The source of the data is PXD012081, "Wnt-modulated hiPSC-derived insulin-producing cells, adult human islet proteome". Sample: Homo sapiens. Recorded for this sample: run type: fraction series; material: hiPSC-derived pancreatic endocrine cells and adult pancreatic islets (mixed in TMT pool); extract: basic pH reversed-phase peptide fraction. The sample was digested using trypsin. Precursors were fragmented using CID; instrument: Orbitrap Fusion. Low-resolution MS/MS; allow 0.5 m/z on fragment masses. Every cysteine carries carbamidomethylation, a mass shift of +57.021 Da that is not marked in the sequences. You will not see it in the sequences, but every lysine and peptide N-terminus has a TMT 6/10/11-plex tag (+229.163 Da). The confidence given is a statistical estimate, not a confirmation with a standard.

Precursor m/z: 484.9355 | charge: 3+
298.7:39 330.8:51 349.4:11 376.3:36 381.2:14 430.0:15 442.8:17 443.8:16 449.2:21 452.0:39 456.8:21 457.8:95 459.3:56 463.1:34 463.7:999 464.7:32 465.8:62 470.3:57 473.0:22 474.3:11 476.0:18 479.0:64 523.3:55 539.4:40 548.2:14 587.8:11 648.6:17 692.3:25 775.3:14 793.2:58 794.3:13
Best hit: EIGYTHM[Oxidation]K
P(correct): 0.99
Modifications: oxidation on M7; Molecular formula: C59[13C]8H107N13[15N]2O18S; Mass error: -0.1 ppm; Backbone bonds with an ion: 4 of 7; Protein match: Replication factor C subunit 2 (RFC2, P35250); Organism: Homo sapiens; Neutral mass: 1451.785 Da; Stretches of unproven order: E1-Y4
Fragment assignments: {"330.8": "y3^2+", "376.3": "y1", "465.8": "b6^2+", "523.3": "y2", "692.3": "b4", "793.2": "b5", "794.3": "b5 13C"}